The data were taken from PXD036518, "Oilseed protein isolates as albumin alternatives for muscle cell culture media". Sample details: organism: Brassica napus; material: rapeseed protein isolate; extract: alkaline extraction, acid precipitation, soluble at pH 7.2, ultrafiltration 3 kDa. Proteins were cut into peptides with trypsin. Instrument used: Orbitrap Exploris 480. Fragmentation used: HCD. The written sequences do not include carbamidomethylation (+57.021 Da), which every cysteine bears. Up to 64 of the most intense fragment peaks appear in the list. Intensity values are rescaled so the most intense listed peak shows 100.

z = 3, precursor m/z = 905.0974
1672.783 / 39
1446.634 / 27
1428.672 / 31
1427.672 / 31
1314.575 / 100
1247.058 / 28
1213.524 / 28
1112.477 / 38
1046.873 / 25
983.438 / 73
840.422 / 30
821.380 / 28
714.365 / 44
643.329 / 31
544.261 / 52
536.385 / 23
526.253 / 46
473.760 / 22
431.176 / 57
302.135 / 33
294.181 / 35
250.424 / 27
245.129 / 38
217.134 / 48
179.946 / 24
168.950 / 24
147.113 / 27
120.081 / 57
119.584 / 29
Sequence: SDVELVAVNDPFITTEYMTYMFK
Probability: 0.99
Other possibilities: nothing close
Molecular formula: C124H185N25O39S2 | Bond coverage: 12 of 22 | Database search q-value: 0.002 | Observed mass: 2712.270 Da | Order not fixed by the main ion series: S1-V3, V8-F12, Y17-M21
Annotated peaks:
- y10, 1314.575
- y7, 983.438
- Imm-F, 120.081
- b4, 431.176
- b5, 544.261
- internal-PF-28, 217.134
- b5-18, 526.253
- b7, 714.365
- y8, 1112.477
- internal-PF, 245.129
- y2, 294.181
- b3, 302.135
- y11 isotope, 1428.672
- b6, 643.329
- y11, 1427.672
- y9, 1213.524
- y1, 147.113